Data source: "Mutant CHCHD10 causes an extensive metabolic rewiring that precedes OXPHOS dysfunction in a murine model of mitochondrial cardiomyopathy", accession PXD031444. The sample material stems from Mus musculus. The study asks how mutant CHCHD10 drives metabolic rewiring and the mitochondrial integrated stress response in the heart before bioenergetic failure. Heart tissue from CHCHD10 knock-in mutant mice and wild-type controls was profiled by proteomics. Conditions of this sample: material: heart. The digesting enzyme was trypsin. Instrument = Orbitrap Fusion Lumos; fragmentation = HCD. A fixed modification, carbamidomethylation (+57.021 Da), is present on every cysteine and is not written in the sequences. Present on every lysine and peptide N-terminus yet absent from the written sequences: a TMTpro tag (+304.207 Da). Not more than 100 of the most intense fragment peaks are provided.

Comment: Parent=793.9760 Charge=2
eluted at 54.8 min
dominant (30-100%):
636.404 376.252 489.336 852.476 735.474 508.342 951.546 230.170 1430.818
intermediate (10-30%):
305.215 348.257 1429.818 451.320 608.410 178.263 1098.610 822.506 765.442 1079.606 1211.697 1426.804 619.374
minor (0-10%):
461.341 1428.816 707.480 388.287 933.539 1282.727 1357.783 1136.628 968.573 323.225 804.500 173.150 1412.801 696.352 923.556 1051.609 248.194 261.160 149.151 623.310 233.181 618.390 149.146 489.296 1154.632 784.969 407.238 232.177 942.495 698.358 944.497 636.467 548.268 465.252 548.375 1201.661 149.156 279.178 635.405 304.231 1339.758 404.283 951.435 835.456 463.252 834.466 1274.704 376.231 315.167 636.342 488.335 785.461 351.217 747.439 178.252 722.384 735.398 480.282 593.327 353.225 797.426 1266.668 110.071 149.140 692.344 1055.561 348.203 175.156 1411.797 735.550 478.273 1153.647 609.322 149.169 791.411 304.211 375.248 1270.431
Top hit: ALFVSEQGK
Reliability: 0.99
Chemical formula: C60[13C]14H121N13[15N]4O20
Monoisotopic mass: 1585.9325 Da
Neutral mass: 1585.937 Da
Residues the ladder does not order: none
Annotated peaks: int. LF 261.160; tag ion 305.215; a1 348.257; b1 376.252; y1 451.320; a2 461.341; b2 489.336; y2 508.342; a3 608.410; b3-18 618.390; y3-17 619.374; b3 636.404; a4 707.480; b4 735.474; y4-18 747.439; y4 765.442; precursor-18^2 784.969; precursor-17^2 785.461; b5-18 804.500; b5 822.506; y5-18 834.466; y5-17 835.456; y5 852.476; a6 923.556; b6-18 933.539; b6 951.546; a7 1051.609; b7 1079.606; y7 1098.610; b8 1136.628; y8 1211.697